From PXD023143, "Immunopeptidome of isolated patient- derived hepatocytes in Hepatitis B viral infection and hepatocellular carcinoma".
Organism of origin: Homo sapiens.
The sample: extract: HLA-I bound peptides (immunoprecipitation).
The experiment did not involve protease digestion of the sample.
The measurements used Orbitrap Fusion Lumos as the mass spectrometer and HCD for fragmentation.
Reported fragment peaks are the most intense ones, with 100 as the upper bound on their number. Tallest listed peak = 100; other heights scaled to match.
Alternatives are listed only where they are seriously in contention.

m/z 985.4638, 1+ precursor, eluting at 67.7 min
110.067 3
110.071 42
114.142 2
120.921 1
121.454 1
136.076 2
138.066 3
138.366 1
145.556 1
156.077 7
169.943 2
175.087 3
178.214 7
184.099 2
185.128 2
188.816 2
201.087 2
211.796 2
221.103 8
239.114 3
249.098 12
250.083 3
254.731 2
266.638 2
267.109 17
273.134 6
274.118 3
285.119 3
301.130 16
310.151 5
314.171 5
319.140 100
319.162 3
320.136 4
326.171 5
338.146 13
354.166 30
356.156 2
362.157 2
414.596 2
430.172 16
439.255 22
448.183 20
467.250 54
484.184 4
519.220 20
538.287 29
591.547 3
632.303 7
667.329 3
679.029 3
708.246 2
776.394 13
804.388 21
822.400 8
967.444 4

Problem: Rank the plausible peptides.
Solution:
#1 [-17.0265]-QELLAEHY, 99%

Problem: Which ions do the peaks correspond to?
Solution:
110.071	immonium H
136.076	immonium Y
185.128	internal LA
201.087	internal AE
239.114	internal EH-CO
249.098	internal EH-H2O
267.109	internal EH
301.130	y2-H2O
314.171	internal LAE
319.140	y2
320.136	internal AEH-H2O
326.171	a3
338.146	internal AEH
354.166	b3
430.172	y3-H2O
439.255	a4
448.183	y3
467.250	b4
519.220	y4
538.287	b5
632.303	y5
667.329	b6
776.394	a7
804.388	b7
967.444	p-H2O

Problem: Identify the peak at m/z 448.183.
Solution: m/z 448.183 is due to y3, that is, the last 3 residues (EHY), charge 1+.

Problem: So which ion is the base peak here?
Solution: m/z 319.140 is identified as y2, representing the last 2 residues (HY), charge 1+.

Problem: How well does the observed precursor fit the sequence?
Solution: Error in ppm: +1.3 (calculated m/z 985.4625).

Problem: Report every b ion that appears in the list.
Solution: b3, b4, b5, b6 and b7.